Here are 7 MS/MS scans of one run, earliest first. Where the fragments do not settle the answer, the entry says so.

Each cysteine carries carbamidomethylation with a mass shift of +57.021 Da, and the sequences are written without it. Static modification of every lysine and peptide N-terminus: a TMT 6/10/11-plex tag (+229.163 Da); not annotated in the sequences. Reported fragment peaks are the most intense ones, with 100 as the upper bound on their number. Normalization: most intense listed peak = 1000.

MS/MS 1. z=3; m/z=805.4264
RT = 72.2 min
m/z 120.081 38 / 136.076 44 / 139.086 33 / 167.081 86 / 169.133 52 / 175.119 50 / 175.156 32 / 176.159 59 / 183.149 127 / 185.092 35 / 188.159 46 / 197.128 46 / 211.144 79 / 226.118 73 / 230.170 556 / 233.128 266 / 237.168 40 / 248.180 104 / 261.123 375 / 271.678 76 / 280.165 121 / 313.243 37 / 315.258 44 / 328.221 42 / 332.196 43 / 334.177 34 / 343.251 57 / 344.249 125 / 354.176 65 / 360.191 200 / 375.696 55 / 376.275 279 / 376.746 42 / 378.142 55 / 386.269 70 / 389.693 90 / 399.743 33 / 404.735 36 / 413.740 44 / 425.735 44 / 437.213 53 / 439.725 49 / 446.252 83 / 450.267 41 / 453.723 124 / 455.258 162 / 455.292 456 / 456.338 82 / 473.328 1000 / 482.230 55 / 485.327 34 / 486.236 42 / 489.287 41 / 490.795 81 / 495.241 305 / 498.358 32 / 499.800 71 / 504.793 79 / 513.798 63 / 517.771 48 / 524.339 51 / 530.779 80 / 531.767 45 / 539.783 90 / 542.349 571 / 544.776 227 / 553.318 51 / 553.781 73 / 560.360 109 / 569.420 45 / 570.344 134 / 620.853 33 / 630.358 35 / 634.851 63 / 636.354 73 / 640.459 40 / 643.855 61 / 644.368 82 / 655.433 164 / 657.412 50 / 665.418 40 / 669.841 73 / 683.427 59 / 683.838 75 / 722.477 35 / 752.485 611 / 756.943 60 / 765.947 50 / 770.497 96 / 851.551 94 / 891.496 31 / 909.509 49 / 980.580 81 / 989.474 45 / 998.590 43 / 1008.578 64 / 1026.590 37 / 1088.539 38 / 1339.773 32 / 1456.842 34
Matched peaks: 376.28 y(1) +K, 473.33 y(2) +P, 237.17 y(2)++, 425.74 y(5)++ +PLS[Phospho], 386.27 b(1) +R, 389.69 b(4)++ +S[Phospho]PQ, 453.72 b(5)++ +Q, 553.78 b(7)++ +TV, 683.84 b(9)++ +PY, 542.35 y(3)-H3PO4, 271.68 y(3)-H3PO4++, 655.43 y(4)-H3PO4, 328.22 y(4)-H3PO4++, 752.49 y(5)-H3PO4, 376.75 y(5)-H3PO4++, 851.55 y(6)-H3PO4, 455.29 b(2)-H3PO4, 404.74 b(5)-H3PO4++, 909.51 b(6)-H3PO4, 989.47 b(6)-H2O, 455.26 b(6)-H3PO4++, 495.24 b(6)-H2O++, 1008.58 b(7)-H3PO4, 1088.54 b(7)-H2O, 504.79 b(7)-H3PO4++, 544.78 b(7)-H2O++, 553.32 b(8)-H3PO4++, 634.85 b(9)-H3PO4++, 169.13 int VP-CO, 183.15 int PL-CO, 197.13 int VP, 211.14 int PL, 226.12 int PQ, 233.13 int PY-CO, 261.12 int PY, 354.18 int PQQ, 360.19 int VPY, 378.14 int PLS[Phospho], 136.08 imm. Y, 230.17 whole tag
Leading candidate: RS[Phospho]PQQTVPYVVPLS[Phospho]PK 99%
Cleavages seen: 8 of 15 | Measured neutral mass: 2413.257 Da

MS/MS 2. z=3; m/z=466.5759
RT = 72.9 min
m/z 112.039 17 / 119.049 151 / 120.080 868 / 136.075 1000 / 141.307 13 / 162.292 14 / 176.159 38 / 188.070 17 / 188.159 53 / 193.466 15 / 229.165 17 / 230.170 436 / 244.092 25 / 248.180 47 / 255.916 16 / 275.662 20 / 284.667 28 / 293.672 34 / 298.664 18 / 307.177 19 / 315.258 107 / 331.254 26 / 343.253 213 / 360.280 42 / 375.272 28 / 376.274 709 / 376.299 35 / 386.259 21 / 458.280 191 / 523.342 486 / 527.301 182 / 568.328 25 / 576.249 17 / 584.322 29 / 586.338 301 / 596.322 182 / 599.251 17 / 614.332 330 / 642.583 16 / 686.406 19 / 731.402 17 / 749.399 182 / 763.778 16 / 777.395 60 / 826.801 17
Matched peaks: 376.27 y(1) +K, 523.34 y(2) +F, 686.41 y(3) +Y, 343.25 b(1) +L, 458.28 b(2) +D, 527.30 b(3)-H3PO4, 614.33 b(4)-H3PO4, 777.40 b(5)-H3PO4, 315.26 a(1), 120.08 imm. F, 136.08 imm. Y, 230.17 whole tag
Leading candidate: LDS[Phospho]SYFK 85% / LDSS[Phospho]YFK 15%
These differ only in where the modification sits.
Cleavages seen: 5 of 6 | Measured neutral mass: 1396.706 Da

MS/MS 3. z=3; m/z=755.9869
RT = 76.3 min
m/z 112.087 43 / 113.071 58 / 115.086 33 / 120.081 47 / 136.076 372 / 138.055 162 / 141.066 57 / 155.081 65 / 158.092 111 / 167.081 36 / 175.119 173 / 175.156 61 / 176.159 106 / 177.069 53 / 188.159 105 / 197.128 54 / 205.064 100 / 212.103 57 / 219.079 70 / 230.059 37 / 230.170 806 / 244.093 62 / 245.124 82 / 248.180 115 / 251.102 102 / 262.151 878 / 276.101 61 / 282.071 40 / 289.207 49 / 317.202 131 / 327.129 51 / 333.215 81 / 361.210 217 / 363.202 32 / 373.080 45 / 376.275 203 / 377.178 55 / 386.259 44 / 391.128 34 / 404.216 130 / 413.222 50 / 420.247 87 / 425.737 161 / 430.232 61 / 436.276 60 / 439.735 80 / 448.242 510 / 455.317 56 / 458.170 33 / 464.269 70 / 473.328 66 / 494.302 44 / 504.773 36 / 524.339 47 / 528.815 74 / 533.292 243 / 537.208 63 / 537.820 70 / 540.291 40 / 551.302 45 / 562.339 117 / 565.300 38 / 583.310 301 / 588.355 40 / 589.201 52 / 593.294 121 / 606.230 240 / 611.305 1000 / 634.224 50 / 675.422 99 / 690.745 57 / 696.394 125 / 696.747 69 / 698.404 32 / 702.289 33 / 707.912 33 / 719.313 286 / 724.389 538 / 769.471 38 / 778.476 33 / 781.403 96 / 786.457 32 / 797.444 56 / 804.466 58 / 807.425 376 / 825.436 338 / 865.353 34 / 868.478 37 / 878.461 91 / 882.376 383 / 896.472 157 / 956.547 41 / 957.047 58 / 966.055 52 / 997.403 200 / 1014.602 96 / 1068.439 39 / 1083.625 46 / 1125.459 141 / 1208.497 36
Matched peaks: 175.12 y(1) +R, 262.15 y(2) +S, 377.18 y(3) +D, 537.21 y(4) +C, 361.21 b(1) +M, 448.24 b(2) +S, 611.31 b(3) +Y, 724.39 b(4) +L, 825.44 b(5) +T, 896.47 b(6) +A, 158.09 y(1)-NH3, 245.12 y(2)-NH3, 606.23 y(5)-H3PO4, 719.31 y(6)-H3PO4, 882.38 y(7)-H3PO4, 997.40 y(8)-H3PO4, 1068.44 y(9)-H3PO4, 1125.46 y(10)-H3PO4, 430.23 b(2)-H2O, 593.29 b(3)-H2O, 807.43 b(5)-H2O, 878.46 b(6)-H2O, 333.22 a(1), 420.25 a(2), 583.31 a(3), 696.39 a(4), 797.44 a(5), 868.48 a(6), 177.07 int M[Oxidation]G-CO, 205.06 int M[Oxidation]G, 219.08 int AM[Oxidation], 244.09 int GAD, 251.10 int SY, 276.10 int AM[Oxidation]G, 391.13 int M[Oxidation]GAD, 112.09 imm. R-NH3, 136.08 imm. Y, 230.17 whole tag
Leading candidate: MSYLTAM[Oxidation]GADYLS[Phospho]CDSR 99%
Cleavages seen: 10 of 16 | Measured neutral mass: 2264.939 Da

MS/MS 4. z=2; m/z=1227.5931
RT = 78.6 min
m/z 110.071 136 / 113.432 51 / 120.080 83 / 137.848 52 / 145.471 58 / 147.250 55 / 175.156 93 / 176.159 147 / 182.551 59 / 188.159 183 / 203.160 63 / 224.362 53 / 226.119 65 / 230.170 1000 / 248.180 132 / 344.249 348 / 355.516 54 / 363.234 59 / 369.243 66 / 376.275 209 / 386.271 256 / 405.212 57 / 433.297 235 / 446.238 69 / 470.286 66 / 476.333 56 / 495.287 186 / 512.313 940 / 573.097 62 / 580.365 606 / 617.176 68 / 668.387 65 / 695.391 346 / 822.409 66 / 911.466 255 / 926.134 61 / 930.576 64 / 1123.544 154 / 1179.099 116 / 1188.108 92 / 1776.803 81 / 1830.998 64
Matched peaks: 376.28 y(1) +K, 433.30 y(2) +G, 580.37 y(3) +F, 695.39 y(4) +D, 911.47 y(6) +TD, 1123.54 y(8) +PD, 386.27 b(1) +R, 512.31 b(3)-H3PO4, 120.08 imm. F, 230.17 whole tag
Leading candidate: RGS[Phospho]PSAAFTFPDTDDFGK 75% / RGSPS[Phospho]AAFTFPDTDDFGK 10% / RGSPSAAFT[Phospho]FPDTDDFGK 5%
These differ only in where the modification sits.
Measured neutral mass: 2453.172 Da

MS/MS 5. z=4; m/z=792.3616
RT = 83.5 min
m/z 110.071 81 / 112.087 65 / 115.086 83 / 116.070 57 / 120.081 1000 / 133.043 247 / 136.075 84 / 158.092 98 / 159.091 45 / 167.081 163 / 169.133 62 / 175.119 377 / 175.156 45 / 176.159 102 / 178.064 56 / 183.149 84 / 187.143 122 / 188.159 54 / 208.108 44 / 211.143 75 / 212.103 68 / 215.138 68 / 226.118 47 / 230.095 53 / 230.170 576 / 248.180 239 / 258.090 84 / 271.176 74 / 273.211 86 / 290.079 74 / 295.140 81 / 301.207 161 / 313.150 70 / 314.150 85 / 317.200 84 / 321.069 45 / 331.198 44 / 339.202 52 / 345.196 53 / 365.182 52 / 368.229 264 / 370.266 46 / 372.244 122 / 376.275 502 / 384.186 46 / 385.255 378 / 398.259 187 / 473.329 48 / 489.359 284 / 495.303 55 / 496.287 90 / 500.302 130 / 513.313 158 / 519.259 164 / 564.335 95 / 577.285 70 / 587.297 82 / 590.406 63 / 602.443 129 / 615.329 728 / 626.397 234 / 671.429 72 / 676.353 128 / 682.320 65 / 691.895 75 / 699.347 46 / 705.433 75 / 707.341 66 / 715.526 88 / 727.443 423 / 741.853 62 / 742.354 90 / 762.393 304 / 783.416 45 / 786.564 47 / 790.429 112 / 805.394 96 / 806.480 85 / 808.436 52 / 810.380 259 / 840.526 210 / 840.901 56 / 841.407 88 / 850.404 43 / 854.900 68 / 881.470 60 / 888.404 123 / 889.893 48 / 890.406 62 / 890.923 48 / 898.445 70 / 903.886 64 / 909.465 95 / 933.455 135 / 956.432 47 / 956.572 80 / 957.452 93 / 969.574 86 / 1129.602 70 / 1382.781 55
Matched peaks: 175.12 y(1) +R, 385.26 y(3) +PL, 513.31 y(4) +Q, 626.40 y(5) +L, 727.44 y(6) +T, 840.53 y(7) +L, 969.57 y(8) +E, 1129.60 y(9) +C, 301.21 b(1) +A, 372.24 b(2) +A, 500.30 b(3) +Q, 615.33 b(4) +D, 762.39 b(5) +F, 909.47 b(6) +F, 707.34 b(10)++, 903.89 b(13)++ +S[Phospho]PE, 158.09 y(1)-NH3, 271.18 y(2)-NH3, 368.23 y(3)-NH3, 495.30 y(4)-H2O, 496.29 y(4)-NH3, 741.85 b(11)-H3PO4++, 854.90 b(13)-H3PO4++, 273.21 a(1), 881.47 a(6), 183.15 int PL-CO, 187.14 int LT-CO, 211.14 int PL, 215.14 int LT, 226.12 int QP, 290.08 int CE, 321.07 int CC, 339.20 int LQP, 112.09 imm. R-NH3, 120.08 imm. F, 133.04 imm. C(cam), 230.17 whole tag, 742.35 b(11)-H3PO4++ isotope
Leading candidate: AAQDFFSTCRS[Phospho]PEACCELTLQPLR 85% / AAQDFFS[Phospho]TCRSPEACCELTLQPLR 10%
These differ only in where the modification sits.
Cleavages seen: 16 of 23 | Measured neutral mass: 3165.417 Da

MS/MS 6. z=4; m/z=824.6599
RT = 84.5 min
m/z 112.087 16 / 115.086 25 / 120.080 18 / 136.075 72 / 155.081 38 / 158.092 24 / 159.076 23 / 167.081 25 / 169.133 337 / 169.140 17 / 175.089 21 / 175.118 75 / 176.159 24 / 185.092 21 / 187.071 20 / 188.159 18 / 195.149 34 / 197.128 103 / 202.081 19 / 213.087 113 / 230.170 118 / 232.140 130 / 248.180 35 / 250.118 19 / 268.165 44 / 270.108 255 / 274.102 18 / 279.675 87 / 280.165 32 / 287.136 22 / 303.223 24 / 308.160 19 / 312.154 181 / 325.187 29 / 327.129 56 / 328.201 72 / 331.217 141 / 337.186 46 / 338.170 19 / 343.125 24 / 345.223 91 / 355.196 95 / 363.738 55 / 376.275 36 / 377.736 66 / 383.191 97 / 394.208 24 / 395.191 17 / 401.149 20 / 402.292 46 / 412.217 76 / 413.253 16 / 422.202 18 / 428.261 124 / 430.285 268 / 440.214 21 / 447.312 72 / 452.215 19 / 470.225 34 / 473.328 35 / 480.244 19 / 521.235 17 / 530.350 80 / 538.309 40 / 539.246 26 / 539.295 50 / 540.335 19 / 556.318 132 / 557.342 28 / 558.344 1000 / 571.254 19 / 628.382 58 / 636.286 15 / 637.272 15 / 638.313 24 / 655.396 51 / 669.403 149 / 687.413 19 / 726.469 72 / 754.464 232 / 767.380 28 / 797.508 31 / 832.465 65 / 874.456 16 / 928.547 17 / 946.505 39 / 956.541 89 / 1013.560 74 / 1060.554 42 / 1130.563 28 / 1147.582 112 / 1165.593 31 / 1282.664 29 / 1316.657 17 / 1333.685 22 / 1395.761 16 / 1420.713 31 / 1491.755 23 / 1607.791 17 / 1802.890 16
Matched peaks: 175.12 y(1) +R, 232.14 y(2) +G, 345.22 y(3) +L, 767.38 y(6) +IQT[Phospho], 331.22 b(1) +T, 430.29 b(2) +V, 558.34 b(3) +Q, 655.40 b(4) +P, 754.46 b(5) +V, 956.54 b(7) +AM, 1013.56 b(8) +G, 1282.66 b(11) +PDG, 158.09 y(1)-NH3, 328.20 y(3)-NH3, 428.26 y(4)-H3PO4, 556.32 y(5)-H3PO4, 636.29 y(5)-H2O, 637.27 y(5)-NH3, 669.40 y(6)-H3PO4, 832.47 y(7)-H3PO4, 946.51 y(8)-H3PO4, 1060.55 y(9)-H3PO4, 571.25 y(9)-NH3++, 1147.58 y(10)-H3PO4, 1333.69 y(12)-H3PO4, 1420.71 y(13)-H3PO4, 1491.76 y(14)-H3PO4, 1802.89 y(17)-H3PO4, 540.34 b(3)-H2O, 303.22 a(1), 402.29 a(2), 530.35 a(3), 726.47 a(5), 928.55 a(7), 155.08 int GP, 159.08 int AS, 169.13 int PV-CO, 185.09 int PD-CO, 187.07 int DA, 197.13 int PV, 202.08 int SN, 213.09 int PD, 268.17 int PVA, 270.11 int GPD, 274.10 int DAS, 312.15 int PVD, 325.19 int VQP, 327.13 int GPDG, 383.19 int PDGL, 401.15 int MGPD, 470.23 int PVDAS, 480.24 int PDGLP, 112.09 imm. R-NH3, 136.08 imm. Y, 230.17 whole tag
Leading candidate: TVQPVAMGPDGLPVDASSVSNNYIQT[Phospho]LGR 99%
Cleavages seen: 12 of 28 | Measured neutral mass: 3294.610 Da

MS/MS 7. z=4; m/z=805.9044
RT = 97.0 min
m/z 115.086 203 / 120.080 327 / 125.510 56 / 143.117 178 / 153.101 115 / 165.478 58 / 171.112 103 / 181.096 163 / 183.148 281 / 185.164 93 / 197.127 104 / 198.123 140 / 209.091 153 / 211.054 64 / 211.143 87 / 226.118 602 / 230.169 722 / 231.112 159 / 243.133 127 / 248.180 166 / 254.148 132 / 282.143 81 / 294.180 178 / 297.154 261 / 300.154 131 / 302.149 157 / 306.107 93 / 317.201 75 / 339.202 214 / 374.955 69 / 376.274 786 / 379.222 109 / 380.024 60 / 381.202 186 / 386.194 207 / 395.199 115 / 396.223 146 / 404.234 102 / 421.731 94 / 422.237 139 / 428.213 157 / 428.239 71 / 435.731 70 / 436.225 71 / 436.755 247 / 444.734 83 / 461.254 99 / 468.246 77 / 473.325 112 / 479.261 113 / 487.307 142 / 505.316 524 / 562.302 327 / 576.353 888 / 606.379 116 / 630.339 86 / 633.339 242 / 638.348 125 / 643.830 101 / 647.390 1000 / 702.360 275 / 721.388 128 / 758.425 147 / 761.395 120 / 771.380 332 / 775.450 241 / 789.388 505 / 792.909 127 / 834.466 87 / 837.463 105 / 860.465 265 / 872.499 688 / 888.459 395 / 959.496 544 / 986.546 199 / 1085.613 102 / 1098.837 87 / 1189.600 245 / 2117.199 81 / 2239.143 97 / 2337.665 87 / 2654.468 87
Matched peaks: 376.27 y(1) +K, 505.32 y(2) +E, 576.35 y(3) +A, 647.39 y(4) +A, 775.45 y(5) +Q, 872.50 y(6) +P, 436.76 y(6)++, 986.55 y(7) +N, 1085.61 y(8) +V, 317.20 b(1) +S, 404.23 b(2) +S, 461.25 b(3) +G, 562.30 b(4) +T, 633.34 b(5) +A, 487.31 y(2)-H2O, 758.43 y(5)-NH3, 379.22 y(5)-H2O++, 428.24 y(6)-NH3++, 702.36 b(6)-H3PO4, 789.39 b(7)-H3PO4, 888.46 b(8)-H3PO4, 959.50 b(9)-H3PO4, 143.12 int VA-CO, 171.11 int VA, 183.15 int PL-CO, 198.12 int PQ-CO, 211.14 int PL, 226.12 int PQ, 243.13 int LE, 282.14 int GLE-H2O, 297.15 int PQA, 300.15 int GLE, 339.20 int PLQ, 396.22 int PLQG, 428.21 int QGLE, 638.35 int PLQGLE, 120.08 imm. F, 230.17 whole tag
Leading candidate: SSGTAS[Phospho]SVAFT[Phospho]PLQGLEIVNPQAAEK 75% / SSGTASS[Phospho]VAFT[Phospho]PLQGLEIVNPQAAEK 20%
These differ only in where the modification sits.
Measured neutral mass: 3219.588 Da

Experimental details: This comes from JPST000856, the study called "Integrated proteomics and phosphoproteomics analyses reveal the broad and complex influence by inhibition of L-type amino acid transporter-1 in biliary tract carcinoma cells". The biological source of the sample is Homo sapiens. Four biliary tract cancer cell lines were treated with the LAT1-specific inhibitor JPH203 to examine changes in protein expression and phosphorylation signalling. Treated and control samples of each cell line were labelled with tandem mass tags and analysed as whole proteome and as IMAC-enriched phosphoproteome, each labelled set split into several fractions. Experimental condition: strain: KKU-213; material: biliary tract cancer cells; extract: IMAC phosphopeptide enrichment. The digestion used trypsin. The instrument was Q Exactive.